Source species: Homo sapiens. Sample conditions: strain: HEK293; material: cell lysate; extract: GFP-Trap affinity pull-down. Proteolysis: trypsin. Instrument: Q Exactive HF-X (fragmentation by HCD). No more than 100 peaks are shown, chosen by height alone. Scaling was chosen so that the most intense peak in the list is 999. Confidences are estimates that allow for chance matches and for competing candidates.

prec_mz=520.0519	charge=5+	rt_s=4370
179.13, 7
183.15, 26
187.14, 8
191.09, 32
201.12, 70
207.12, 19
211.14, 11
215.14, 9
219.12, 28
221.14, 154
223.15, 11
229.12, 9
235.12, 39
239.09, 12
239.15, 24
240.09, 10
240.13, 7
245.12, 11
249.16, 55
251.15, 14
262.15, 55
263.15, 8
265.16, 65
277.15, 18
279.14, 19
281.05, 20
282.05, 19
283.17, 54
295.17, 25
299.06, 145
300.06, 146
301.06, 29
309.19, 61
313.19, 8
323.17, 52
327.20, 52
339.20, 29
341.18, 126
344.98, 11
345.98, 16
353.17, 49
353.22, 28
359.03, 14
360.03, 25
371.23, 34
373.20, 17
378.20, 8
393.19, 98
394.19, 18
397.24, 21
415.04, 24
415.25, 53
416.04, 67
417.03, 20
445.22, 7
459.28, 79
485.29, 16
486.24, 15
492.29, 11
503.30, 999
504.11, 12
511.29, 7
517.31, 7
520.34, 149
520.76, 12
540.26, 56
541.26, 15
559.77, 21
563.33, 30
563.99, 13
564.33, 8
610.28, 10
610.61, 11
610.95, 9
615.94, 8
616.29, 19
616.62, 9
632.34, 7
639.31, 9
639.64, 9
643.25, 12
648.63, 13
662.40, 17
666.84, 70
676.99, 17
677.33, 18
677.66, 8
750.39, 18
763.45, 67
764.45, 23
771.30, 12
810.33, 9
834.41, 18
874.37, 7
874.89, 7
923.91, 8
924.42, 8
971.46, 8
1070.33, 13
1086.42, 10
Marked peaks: y2 +SR = 262.15, y3 +M = 393.19, y4 +F = 540.26, y6 +PL = 750.39, b6 = 643.25, b7 +Q = 771.30, b9 +WE = 1086.42, b13^2 = 810.33, b15^2 +KV = 923.91, b16^3 +P = 648.63, y2-NH3 = 245.12, y3 iso1 = 394.19, y4 iso1 = 541.26, b15^2 iso1 = 924.42
Best match: GGFHEDQWEKEFEKVPLFMSR, 0.90
Theoretical neutral mass: 2595.2216 Da; Intensity explained: 9%; Cleavages seen: 9 of 20; Protein: Tetratricopeptide repeat protein 4 (TTC4, O95801); Taxon: Homo sapiens; Residues the ladder does not order: G1-D6, W8-E9, K10-E13, K14-V15, S20-R21
Probable co-eluting peptide: YLTVAAVFR (2+, m/z 520.30): b2 = 277.15, b3 = 378.20, y4 = 492.29, y5 = 563.33, y6 = 662.40